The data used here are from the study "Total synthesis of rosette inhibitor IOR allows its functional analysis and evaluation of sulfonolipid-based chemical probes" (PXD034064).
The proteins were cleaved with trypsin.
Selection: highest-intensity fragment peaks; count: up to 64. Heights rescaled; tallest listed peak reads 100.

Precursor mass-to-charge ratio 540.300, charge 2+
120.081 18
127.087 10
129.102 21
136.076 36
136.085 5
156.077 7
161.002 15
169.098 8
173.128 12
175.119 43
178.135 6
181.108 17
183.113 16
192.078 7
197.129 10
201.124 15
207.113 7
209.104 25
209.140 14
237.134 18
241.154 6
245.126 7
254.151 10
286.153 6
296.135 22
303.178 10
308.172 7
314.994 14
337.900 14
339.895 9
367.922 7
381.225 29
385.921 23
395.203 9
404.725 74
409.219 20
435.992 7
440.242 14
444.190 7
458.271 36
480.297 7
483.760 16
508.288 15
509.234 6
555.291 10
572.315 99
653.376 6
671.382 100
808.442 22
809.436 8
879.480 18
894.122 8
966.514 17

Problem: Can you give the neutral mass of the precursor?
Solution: Multiplying (m/z − 1.00728) by 2 gives a neutral mass of 1078.585 Da.

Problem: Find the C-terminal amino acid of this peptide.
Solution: R = arginine.

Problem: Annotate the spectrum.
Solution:
  175.119 y1
  458.271 y4
  572.315 y5
  671.382 y6
  808.442 y7
  404.725 y7++
  879.480 y8
  440.242 y8++
  966.514 y9
  483.760 y9++
  201.124 b2
  409.219 b4
  508.288 b5
  245.126 y2-NH3
  555.291 y5-NH3
  653.376 y6-H2O
  183.113 b2-H2O
  254.151 b3-H2O
  173.128 a2
  381.225 a4
  480.297 a5
  181.108 int(AH-CO)
  197.129 int(PV)
  209.104 int(AH)
  209.140 int(HV-CO)
  237.134 int(HV)
  296.135 int(SAH)
  308.172 int(AHV)
  395.203 int(SAHV)

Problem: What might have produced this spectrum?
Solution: ISAHVNPVSR
Chance of being right: 0.99

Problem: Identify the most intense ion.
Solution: At m/z 671.382: y6, corresponding to the last 6 residues (VNPVSR), charge 1+.

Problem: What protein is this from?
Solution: Small-subunit processome Utp12 domain-containing protein (PTSG_13095, F2UPW9, Salpingoeca rosetta), residues 205 to 214.